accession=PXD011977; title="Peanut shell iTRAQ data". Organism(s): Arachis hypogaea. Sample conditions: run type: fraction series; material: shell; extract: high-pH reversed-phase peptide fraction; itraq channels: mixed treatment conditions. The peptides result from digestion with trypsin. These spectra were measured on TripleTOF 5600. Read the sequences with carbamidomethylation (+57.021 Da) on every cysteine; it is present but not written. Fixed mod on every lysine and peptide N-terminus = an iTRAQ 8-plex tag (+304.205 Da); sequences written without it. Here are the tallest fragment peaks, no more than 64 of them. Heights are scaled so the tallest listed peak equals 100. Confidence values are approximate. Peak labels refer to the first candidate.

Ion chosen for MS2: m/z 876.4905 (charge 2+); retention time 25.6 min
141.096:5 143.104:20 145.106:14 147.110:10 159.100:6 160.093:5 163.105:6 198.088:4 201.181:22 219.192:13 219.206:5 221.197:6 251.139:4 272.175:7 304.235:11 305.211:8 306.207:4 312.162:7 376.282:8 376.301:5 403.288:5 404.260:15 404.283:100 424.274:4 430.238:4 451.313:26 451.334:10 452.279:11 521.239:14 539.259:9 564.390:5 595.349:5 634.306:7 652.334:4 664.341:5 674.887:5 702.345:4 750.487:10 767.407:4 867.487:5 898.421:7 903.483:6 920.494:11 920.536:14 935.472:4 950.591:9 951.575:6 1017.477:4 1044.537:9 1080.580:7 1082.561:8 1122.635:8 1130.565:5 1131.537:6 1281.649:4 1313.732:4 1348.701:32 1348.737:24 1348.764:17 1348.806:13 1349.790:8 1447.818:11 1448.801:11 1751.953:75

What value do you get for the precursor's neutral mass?
(m/z − 1.00728) × 2 = 1750.966 Da.

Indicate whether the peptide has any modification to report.
No reportable modification.

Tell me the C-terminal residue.
Lysine (K).

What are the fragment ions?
{"404.283": "b1", "451.313": "y1", "1348.737": "y9", "750.487": "y3", "950.591": "y5", "305.211": "intact tag", "376.282": "a1", "1122.635": "y7", "564.390": "y2", "867.487": "precursor-H2O++", "674.887": "y9++"}

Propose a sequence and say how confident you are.
VPEGDSLWIK, 0.99

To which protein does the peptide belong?
Riboflavin synthase (Ahy_A03g015634, A0A445E0T7), residues 197 to 206; number of other genes with the same peptide: 3.

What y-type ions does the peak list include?
y1, y2, y3, y5, y7 and y9.

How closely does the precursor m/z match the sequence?
Calc. m/z 876.5112, error -23.6 ppm.